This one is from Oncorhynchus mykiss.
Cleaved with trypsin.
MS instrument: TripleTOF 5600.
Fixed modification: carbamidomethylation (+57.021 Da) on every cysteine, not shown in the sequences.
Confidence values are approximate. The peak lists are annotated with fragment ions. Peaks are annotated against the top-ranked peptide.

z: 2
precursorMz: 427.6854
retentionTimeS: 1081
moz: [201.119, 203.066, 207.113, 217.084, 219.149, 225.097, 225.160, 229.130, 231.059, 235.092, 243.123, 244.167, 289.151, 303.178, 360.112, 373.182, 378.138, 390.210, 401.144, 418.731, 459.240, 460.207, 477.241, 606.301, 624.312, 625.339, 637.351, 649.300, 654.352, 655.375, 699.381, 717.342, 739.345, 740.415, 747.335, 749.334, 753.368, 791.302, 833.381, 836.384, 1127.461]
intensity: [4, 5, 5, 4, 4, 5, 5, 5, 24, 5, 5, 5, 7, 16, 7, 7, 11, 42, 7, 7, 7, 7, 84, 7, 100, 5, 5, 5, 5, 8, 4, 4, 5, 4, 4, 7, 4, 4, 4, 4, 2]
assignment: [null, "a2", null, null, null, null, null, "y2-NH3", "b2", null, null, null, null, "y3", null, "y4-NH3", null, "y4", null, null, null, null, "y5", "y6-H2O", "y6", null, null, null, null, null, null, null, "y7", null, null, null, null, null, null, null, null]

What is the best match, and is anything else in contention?
DDFSSGAR [99%]